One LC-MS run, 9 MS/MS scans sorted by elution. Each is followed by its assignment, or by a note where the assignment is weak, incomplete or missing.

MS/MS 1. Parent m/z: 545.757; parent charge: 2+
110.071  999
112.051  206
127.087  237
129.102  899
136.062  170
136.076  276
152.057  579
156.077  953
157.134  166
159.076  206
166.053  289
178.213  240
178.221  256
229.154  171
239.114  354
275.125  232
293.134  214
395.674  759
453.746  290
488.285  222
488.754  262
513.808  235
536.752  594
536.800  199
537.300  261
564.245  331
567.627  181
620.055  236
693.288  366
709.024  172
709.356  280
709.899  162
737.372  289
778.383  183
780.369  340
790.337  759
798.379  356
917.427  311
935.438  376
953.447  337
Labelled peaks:
ion	m/z
y1 +H	156.077
y2 +H	293.134
y6	737.372
y8 +TD	953.447
b2 +HT	239.114
b7	798.379
b8 +H	935.438
y2-H2O	275.125
b7-H2O	780.369
b8-H2O	917.427
precursor-H2O++	536.752
imm(H)	110.071
imm(Y)	136.076
Ranked matches:
  HTDYPALHH (90%)
Chemical formula: C49H67N15O14; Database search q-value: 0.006; Organism: Homo sapiens

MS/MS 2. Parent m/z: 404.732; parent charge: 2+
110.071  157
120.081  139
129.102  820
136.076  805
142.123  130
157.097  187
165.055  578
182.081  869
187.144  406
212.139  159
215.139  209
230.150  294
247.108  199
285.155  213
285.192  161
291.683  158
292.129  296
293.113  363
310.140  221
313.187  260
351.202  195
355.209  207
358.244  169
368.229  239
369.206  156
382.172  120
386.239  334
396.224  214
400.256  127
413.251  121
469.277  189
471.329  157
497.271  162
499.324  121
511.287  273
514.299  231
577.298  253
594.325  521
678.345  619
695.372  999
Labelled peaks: none
Ranked matches: none found

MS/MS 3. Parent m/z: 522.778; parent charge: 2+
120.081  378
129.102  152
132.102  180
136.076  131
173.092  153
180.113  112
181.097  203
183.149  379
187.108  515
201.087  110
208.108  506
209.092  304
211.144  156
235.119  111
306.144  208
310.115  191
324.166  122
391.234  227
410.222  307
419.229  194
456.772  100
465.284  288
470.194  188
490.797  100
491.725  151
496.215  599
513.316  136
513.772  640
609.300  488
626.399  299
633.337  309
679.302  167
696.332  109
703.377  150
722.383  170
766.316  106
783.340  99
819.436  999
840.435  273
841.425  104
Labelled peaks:
ion	m/z
y2 +PA	187.108
y3 +H	324.166
y5 +GD	496.215
y6 +L	609.300
y7 +L	722.383
y8 +P	819.436
y8++	410.222
b2-H2O	208.108
b2-NH3	209.092
b3-NH3	306.144
b4-NH3	419.229
b7-H2O	703.377
b8-H2O	840.435
b8-NH3	841.425
precursor-H2O++	513.772
int(PL-CO)	183.149
int(PL)	211.144
int(HP)	235.119
int(GDH)	310.115
int(PLLGDH)	633.337
Ranked matches:
  QPPLLGDHPA (99%)
Chemical formula: C47H73N13O14; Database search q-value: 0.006; Organism: Homo sapiens

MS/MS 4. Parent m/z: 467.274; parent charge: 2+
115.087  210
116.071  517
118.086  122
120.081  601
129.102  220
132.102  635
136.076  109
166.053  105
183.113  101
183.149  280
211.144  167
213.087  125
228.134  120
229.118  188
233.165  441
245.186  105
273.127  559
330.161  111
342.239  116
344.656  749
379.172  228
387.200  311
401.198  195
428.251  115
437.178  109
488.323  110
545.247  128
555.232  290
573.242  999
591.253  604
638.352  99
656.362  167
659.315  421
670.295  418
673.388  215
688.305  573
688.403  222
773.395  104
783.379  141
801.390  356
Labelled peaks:
ion	m/z
y1 +V	118.086
y6	673.388
b4	488.323
b6 +AE	688.403
y2-H2O	228.134
y2-NH3	229.118
y6-NH3	656.362
a2	233.165
imm(F)	120.081
Ranked matches:
  FLKVAEQV (90%)
Chemical formula: C44H72N10O12; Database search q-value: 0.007
Likely co-fragmented peptide: GPHSPDPLL (2+, m/z 466.75): y1 132.102, y2 245.186, y3 342.239, b4 379.172, b6 591.253, b7 688.305, b8 801.390

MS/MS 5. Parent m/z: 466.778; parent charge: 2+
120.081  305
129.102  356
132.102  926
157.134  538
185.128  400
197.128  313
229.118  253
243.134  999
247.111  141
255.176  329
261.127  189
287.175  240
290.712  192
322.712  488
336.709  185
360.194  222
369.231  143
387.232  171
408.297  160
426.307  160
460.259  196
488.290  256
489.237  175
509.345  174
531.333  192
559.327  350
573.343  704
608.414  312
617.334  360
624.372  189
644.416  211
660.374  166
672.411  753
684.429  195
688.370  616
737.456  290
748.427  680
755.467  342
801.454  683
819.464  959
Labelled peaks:
ion	m/z
y1 +L	132.102
y6	748.427
y7 +A	819.464
b2 +IA	185.128
b4 +KL	426.307
b5 +M(+15.99)	573.343
b5++	287.175
b6 +V	672.411
b6++	336.709
b7 +E	801.454
y2-H2O	243.134
y4-H2O	489.237
y6-CH4SO	684.429
y7-CH4SO	755.467
b4-H2O	408.297
b5-CH4SO	509.345
b6-CH4SO	608.414
b7-CH4SO	737.456
a2	157.134
a6	644.416
int(VE)	229.118
int(M(+15.99)V)	247.111
int(LM(+15.99))	261.127
int(LM(+15.99)V)	360.194
int(AKLM(+15.99))	460.259
int(KLM(+15.99)V)	488.290
Ranked matches:
  IAKLM(+15.99)VEL (95%)
Chemical formula: C42H77N9O12S; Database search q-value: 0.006; Organism: Homo sapiens

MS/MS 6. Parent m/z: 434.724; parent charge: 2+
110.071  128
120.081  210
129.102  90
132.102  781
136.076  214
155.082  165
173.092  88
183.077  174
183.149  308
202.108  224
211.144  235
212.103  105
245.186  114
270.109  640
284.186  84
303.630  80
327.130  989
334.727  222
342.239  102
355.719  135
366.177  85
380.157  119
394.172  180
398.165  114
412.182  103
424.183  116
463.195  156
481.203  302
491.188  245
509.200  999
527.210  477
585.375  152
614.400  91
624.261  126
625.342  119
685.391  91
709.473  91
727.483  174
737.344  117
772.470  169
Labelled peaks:
ion	m/z
y1 +L	132.102
y2 +I	245.186
y3 +P	342.239
b4	412.182
b5 +D	527.210
b6 +P	624.261
b7 +I	737.344
b4-H2O	394.172
b5-H2O	509.200
Ranked matches:
  PAQDDPIL (45%)
  EAGPGDPLL (30%)
  another sequence or form (25%)

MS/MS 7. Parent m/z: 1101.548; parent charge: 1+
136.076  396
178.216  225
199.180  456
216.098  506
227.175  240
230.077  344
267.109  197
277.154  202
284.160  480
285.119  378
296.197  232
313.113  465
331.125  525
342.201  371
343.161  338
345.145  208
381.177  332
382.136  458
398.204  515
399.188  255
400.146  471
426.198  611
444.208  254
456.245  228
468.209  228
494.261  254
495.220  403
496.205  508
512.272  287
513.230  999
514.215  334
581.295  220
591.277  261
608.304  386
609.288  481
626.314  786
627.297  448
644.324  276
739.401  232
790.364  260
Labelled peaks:
ion	m/z
y2 +YY	345.145
b2 +IL	227.175
b3 +D	342.201
b4 +N	456.245
b6 +TS	644.324
b6-H2O	626.314
b6-NH3	627.297
b7-H2O	739.401
a2	199.180
int(DNT-H2O)	313.113
int(DNT)	331.125
int(LDN)	343.161
int(LDNT)	444.208
imm(Y)	136.076
Ranked matches:
  ILDNTSLYY (90%)
Chemical formula: C51H76N10O17; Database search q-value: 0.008; Organism: Homo sapiens

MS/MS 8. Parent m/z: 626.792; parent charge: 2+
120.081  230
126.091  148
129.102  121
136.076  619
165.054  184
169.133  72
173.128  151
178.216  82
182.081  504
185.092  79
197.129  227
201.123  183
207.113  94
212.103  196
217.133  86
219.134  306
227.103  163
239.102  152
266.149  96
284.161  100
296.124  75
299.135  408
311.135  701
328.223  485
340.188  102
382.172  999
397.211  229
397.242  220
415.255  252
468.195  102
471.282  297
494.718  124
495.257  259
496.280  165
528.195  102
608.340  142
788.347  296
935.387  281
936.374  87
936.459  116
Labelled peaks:
ion	m/z
y2 +TV	219.134
b7	788.347
b8 +M(+15.99)	935.387
y2-H2O	201.123
a2	217.133
imm(F)	120.081
Ranked matches:
  FPEEGDIM(+15.99)VTV (80%)
  another sequence or form (20%)

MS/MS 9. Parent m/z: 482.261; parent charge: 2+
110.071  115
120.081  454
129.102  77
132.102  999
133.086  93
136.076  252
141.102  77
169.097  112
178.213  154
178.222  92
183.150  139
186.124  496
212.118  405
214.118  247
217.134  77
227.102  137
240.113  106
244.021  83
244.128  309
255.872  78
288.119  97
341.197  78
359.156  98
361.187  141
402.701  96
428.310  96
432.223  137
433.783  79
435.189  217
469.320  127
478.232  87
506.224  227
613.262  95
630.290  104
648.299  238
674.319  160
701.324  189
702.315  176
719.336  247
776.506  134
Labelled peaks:
ion	m/z
y1 +L	132.102
b2 +NV	214.118
b3 +F	361.187
b4 +A	432.223
b6 +TD	648.299
b7 +A	719.336
b6-H2O	630.290
b7-H2O	701.324
b7-NH3	702.315
a2	186.124
int(ATD)	288.119
int(ATDA)	359.156
int(FATD)	435.189
imm(F)	120.081
Ranked matches:
  NVFATDAIL (95%)
Chemical formula: C44H70N10O14; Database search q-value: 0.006; Organism: Homo sapiens

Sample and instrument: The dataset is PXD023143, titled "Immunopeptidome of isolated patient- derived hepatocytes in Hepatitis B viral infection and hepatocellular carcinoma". Sample organism: Homo sapiens. Sample details: extract: HLA-I bound peptides (immunoprecipitation). The peptides were not produced by a protease digestion step. The instrument was Orbitrap Fusion Lumos, and the fragmentation method was HCD.